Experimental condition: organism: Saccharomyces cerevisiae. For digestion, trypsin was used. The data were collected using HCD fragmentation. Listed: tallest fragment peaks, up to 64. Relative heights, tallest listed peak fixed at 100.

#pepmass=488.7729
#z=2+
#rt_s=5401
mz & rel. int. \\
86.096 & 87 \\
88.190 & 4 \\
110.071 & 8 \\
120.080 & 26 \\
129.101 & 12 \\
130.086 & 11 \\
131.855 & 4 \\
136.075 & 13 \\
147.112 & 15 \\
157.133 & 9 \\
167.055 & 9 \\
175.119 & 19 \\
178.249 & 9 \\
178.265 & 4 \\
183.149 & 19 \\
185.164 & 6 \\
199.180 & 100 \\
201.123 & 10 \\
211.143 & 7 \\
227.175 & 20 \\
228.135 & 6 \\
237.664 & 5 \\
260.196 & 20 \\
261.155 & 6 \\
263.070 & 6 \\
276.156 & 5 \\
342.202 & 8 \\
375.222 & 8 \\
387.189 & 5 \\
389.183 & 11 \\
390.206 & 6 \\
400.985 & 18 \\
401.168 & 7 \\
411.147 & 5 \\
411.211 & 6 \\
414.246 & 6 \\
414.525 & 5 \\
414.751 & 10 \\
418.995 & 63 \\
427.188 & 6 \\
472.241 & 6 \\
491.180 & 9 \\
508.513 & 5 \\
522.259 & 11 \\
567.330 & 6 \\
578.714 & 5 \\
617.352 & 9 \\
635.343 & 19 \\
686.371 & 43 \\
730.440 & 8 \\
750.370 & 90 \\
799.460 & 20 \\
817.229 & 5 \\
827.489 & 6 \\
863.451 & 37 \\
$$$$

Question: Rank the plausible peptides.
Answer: LLDLM(ox)DLK
Match confidence: 0.99
Not ruled out: none found

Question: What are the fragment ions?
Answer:
86.10 → imm(L/I)
129.10 → y1-H2O
130.09 → y1-NH3
147.11 → y1
199.18 → a2
227.18 → b2
260.20 → y2
263.07 → int M(ox)D
342.20 → b3
375.22 → y3
491.18 → int DLM(ox)D
522.26 → y4
635.34 → y5
686.37 → y6-CH4SO
750.37 → y6
799.46 → y7-CH4SO
863.45 → y7

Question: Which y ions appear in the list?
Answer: y1, y2, y3, y4, y5, y6 and y7.